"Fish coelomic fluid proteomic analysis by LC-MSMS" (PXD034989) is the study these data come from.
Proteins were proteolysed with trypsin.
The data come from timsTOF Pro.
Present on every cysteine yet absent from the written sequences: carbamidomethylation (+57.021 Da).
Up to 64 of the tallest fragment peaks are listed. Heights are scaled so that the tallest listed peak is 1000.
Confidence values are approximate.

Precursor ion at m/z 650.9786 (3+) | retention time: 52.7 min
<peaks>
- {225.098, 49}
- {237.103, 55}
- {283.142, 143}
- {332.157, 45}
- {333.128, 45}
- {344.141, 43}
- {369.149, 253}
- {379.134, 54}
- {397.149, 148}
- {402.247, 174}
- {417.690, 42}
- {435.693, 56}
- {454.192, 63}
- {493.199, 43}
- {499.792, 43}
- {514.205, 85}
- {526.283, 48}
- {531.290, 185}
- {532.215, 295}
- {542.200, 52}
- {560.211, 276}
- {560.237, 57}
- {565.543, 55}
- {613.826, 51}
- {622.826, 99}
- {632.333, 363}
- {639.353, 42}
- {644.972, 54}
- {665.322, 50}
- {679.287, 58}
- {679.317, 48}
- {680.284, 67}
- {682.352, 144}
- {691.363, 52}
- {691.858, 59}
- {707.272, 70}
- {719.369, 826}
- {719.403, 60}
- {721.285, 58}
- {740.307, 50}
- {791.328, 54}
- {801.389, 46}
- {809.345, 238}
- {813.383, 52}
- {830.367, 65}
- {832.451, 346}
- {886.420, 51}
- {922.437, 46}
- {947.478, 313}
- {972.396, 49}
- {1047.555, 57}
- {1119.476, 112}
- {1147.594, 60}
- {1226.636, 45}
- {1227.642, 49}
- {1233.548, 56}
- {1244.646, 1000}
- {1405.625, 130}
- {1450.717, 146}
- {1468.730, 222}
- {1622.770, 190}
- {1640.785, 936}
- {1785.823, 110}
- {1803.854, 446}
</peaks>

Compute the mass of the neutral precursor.
1949.914 Da = 3 × (m/z − 1.00728).

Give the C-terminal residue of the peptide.
Arginine [R].

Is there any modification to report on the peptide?
The answer is no.

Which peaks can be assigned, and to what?
y11+ = 1244.646, y15+ = 1640.785, y6+ = 719.369, y16+ = 1803.854, y5+ = 632.333, y7+ = 832.451, y8+ = 947.478, y13+ = 1468.730, y15-H2O+ = 1622.770, y4+ = 531.290, y3+ = 402.247, internal GDSH = 397.149, y13-H2O+ = 1450.717, y12-H2O++ = 682.352, a2+ = 283.142, b10+ = 1119.476, y16-H2O+ = 1785.823, y11++ = 622.826, b6+ = 707.272, y10+ = 1147.594, a6+ = 679.287, b10++ = 560.237, p-H2O+++ = 644.972, y12++ = 691.363, y11-H2O++ = 613.826, internal SH = 225.098, y11-NH3+ = 1227.642, internal PTVDL = 526.283, y11-H2O+ = 1226.636

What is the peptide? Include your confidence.
* FYGDSHPTVDLSTENLR	firm

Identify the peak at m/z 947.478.
The ion y8+ accounts for m/z 947.478: the last 8 residues (DLSTENLR), charge 1+.

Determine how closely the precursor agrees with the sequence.
The theoretical value, m/z 650.9779, yields a relative error of +1.1 ppm.

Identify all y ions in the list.
y3, y4, y5, y6, y7, y8, y10, y11, y12, y13, y15 and y16.